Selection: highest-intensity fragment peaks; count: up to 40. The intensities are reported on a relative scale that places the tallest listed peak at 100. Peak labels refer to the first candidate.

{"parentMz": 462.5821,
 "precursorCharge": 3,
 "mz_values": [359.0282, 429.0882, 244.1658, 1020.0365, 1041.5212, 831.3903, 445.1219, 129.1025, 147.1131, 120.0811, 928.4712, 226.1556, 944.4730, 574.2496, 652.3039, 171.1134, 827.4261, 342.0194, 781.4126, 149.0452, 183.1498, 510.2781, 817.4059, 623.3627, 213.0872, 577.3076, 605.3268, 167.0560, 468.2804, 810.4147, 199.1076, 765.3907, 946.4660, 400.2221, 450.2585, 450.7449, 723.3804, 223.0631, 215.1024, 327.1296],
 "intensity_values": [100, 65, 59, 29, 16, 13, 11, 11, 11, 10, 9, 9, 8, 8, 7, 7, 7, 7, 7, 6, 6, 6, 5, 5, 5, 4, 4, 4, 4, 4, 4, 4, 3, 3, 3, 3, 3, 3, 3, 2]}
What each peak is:
ion	m/z
imm(F)	120.0811
y1-H2O	129.1025
y1	147.1131
a2	171.1134
b2	199.1076
y2-H2O	226.1556
y2	244.1658
int. PIKE	468.2804
int. PDFVD	574.2496
y5	605.3268
b7	781.4126
y7	817.4059
b8	928.4712
y8	946.4660
Match: TPIKEPDFVDPK
Match confidence: 0.99
Modified residues: none
Matched intensity: 32%
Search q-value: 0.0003
Protein match: Ribosome biogenesis protein NOP53 (LOC113499231, A0A7E5W4J8)
Location: 387-398
Taxon: Trichoplusia ni
Stretches of unproven order: T1-P2, I3-K4, P6-D7, V9-D10

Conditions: Species in the dataset: Spodoptera frugiperda and Trichoplusia ni. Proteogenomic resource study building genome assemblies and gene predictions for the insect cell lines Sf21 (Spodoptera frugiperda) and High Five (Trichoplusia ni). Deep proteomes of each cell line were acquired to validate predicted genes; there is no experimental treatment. enzyme=trypsin. Multiply charged fragments may be listed at their singly charged m/z, since the data were charge-deconvoluted.